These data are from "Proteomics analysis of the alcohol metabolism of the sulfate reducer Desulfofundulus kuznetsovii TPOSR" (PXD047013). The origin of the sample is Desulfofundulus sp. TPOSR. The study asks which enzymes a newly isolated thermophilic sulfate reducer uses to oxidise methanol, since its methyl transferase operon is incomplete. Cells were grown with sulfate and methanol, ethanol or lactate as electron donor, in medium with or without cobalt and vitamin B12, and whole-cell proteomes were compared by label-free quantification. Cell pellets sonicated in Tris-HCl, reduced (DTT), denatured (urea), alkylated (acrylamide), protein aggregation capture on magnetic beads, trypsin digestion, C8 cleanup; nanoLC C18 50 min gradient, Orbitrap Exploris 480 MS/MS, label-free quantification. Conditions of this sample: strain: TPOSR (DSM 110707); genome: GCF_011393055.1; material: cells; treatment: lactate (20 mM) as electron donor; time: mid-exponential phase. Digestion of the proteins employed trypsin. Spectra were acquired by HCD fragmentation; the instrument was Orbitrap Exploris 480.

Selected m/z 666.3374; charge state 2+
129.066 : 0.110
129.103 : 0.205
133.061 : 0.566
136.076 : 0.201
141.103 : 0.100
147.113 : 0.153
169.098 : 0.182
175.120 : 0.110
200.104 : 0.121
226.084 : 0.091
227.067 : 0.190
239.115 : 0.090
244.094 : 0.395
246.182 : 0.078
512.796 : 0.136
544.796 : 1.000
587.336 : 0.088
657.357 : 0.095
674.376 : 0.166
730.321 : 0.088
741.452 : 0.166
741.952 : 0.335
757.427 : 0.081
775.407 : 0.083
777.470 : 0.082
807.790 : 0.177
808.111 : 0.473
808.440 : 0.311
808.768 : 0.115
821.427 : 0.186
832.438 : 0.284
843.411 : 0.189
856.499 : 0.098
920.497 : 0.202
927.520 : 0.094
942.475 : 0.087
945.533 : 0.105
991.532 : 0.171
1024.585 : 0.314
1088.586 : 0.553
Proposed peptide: DQPAVM[Oxidation]EWLVK, near certain, 99%
Chemical formula: C60H94N14O18S; Calculated monoisotopic mass: 1330.6591 Da; Error: +0.8 ppm; Share of listed intensity explained: 48%; Bond coverage: 6 of 10
Identified fragments: 129.103 y1-H2O | 147.113 y1 | 226.084 b2-H2O | 227.067 b2-NH3 | 244.094 b2 | 246.182 y2 | 512.796 y9-CH4SO(2+) | 544.796 y9(2+) | 657.357 y5-NH3 | 757.427 y6-CH4SO | 821.427 y6 | 856.499 y7-CH4SO | 920.497 y7 | 991.532 y8 | 1024.585 y9-CH4SO | 1088.586 y9